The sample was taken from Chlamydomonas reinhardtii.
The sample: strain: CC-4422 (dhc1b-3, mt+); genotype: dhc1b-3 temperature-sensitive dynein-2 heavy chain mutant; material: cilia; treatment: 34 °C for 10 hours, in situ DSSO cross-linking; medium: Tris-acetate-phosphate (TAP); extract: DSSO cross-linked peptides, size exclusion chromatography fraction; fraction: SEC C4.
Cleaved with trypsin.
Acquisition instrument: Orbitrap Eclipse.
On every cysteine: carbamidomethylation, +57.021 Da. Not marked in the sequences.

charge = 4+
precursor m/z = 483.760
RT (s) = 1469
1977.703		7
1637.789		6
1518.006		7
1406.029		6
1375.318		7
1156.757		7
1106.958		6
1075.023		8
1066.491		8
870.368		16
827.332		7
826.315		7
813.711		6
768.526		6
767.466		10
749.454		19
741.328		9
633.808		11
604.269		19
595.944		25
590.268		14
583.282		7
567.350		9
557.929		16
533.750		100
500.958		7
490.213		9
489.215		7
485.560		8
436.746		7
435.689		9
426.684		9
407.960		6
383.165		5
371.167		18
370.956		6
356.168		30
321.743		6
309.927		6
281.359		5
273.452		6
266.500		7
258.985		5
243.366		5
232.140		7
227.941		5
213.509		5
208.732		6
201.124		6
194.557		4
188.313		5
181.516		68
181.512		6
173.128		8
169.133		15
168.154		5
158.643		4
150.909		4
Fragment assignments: 232.140 = y2 +GR; 604.269 = y6; 741.328 = y7 +H; 371.167 = y7++; 870.368 = y8 +E; 435.689 = y8++; 1066.491 = y10 +PV; 533.750 = y10++; 356.168 = y10+++; 583.282 = y11++ +V; 633.808 = y12++ +T; 567.350 = b5; 767.466 = b7 +VT; 426.684 = y8-H2O++; 749.454 = b7-H2O; 173.128 = internal-VT-CO; 201.124 = internal-VT
Candidates:
  LKEPVVTVPVEHGGEEGR [high, 90%]
Chemical formula: C84H138N24O28 | Theoretical neutral mass: 1931.0112 Da | Intensity explained: 45% | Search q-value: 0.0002 | Protein match: glutamate-5-semialdehyde dehydrogenase (CHLRE_03g146527v5, A0A2K3DVH9) | Taxon: Chlamydomonas reinhardtii | Neutral mass: 1931.011 Da | Order not shown by the fragments: L1-V5, P9-V10, G13-E16, G17-R18